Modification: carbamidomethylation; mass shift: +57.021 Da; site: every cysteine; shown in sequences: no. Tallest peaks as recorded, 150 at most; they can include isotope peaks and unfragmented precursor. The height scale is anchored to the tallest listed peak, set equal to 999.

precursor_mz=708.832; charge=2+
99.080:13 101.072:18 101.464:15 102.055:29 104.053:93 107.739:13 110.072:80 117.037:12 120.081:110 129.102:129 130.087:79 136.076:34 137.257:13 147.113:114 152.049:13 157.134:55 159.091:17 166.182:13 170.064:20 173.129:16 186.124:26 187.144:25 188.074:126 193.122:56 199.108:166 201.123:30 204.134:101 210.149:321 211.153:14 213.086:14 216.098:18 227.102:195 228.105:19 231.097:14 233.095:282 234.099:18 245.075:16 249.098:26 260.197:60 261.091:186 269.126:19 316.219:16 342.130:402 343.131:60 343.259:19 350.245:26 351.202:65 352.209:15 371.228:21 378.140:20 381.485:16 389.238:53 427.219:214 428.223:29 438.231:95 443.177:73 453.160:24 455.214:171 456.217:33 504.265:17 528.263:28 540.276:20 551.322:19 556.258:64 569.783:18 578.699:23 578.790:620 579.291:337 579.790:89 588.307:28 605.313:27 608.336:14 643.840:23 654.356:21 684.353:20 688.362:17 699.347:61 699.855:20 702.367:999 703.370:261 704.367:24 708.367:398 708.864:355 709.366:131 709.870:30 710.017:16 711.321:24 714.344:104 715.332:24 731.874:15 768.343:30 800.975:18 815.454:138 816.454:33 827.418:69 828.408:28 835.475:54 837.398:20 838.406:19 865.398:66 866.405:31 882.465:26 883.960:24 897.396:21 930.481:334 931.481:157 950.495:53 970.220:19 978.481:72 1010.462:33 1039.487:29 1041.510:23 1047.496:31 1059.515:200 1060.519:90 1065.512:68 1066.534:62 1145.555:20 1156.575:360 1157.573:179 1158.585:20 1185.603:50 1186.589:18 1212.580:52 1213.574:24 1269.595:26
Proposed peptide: MEPEDIPTDELK (0.99)
Mods: none
Molecular formula: C60H97N13O24S
Monoisotopic mass: 1415.6490 Da
Explained intensity: 63%
Source protein: Zinc finger and BTB domain-containing protein 1 (ZBTB1, Q9Y2K1)
Organism: Homo sapiens
Neutral mass: 1415.649 Da
Residues whose order the peaks leave open: M1-E2
Labelled peaks: 702.367 (y6), 578.790 (y10(2+)), 342.130 (int. PED), 1156.575 (y10), 579.291 (y10(2+)+i), 930.481 (y8), 233.095 (a2), 703.370 (y6+i), 427.219 (int. DIPT), 1059.515 (y9), 227.102 (int. EP), 261.091 (b2), 1157.573 (y10+i), 455.214 (int. PEDI), 199.108 (int. PT), 931.481 (y8+i), 815.454 (y7), 129.102 (y1-18), 147.113 (y1), 104.053 (Imm-M), 1060.519 (y9+i), 579.790 (y10(2+)+2i), 130.087 (y1-17), 443.177 (int. PTDE), 556.258 (int. PTDEL), 260.197 (y2), 343.131 (int. PED+i), 389.238 (y3), 456.217 (int. PEDI+i), 816.454 (y7+i), 102.055 (Imm-E), 428.223 (int. DIPT+i), 605.313 (y5), 704.367 (y6+2i), 1041.510 (y9-18), 371.228 (y3-18), 1158.585 (y10+2i), 684.353 (y6-18), 228.105 (int. EP+i), 569.783 (y10-18(2+)), 234.099 (a2+i), 504.265 (y4), 245.075 (int. ED)

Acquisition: The sample was prepared from Homo sapiens. Sample details: strain: U2OS; treatment: untreated; time: 0 h; extract: His10-SUMO-2 conjugate purification (denaturing). Proteolysis: trypsin. Fragmentation = HCD.